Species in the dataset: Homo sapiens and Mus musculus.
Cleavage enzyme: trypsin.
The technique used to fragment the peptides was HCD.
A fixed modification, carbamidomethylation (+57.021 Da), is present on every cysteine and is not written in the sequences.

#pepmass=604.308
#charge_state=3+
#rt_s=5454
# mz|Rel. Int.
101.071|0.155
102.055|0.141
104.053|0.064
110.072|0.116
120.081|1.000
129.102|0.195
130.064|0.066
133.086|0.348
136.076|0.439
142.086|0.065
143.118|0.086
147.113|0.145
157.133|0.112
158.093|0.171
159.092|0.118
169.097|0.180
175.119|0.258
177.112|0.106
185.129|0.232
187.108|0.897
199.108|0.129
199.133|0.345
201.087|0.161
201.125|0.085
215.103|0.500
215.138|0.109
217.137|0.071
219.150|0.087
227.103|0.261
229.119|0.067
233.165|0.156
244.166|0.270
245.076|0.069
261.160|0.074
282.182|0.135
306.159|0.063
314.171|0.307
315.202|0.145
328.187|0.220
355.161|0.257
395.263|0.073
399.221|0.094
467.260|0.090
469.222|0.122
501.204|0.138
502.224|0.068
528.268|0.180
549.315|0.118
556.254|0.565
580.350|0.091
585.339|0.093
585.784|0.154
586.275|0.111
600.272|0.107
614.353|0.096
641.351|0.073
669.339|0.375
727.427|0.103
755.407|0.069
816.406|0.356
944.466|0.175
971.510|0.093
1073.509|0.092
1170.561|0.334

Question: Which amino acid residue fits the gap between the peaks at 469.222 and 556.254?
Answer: The residue mass of serine (S) is 87.032, which matches the gap of 87.032.

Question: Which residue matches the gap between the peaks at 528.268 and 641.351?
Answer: It works out to 113.083, which fits leucine or isoleucine (L/I) (residue mass 113.084).

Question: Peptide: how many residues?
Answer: Number of residues: 15.

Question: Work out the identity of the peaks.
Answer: y1 at 175.119 | y2 at 306.159 | y3 at 469.222 | y4 at 556.254 | y5 at 669.339 | y6 at 816.406 | y7 at 944.466 | y8 at 1073.509 | y9 at 1170.561 | y9(2+) at 585.784 | b2 at 215.103 | b3 at 328.187 | b4 at 399.221 | b5 at 528.268 | b6 at 641.351 | y1-NH3 at 158.093 | a2 at 187.108 | int LA-CO at 157.133 | int LA at 185.129 | int PE-CO at 199.108 | int AE at 201.087 | int LS at 201.125 | int PE at 227.103 | int FL-CO at 233.165 | int FL at 261.160 | int LAE at 314.171 | int PEQ at 355.161 | immonium Q at 101.071 | immonium E at 102.055 | immonium M at 104.053 | immonium F at 120.081 | immonium Y at 136.076

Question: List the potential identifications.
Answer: DVLAEIPEQFLSYMR
How sure: almost certain
Also possible: none found
Looks chimeric with: NAPAIIFIDELDAIAPK, 3+, precursor 604.34. Ions: y1 at 147.113 | y2 at 244.166 | y3 at 315.202 | b5 at 467.260 | b6 at 580.350 | y6 at 614.353 | y9 at 971.510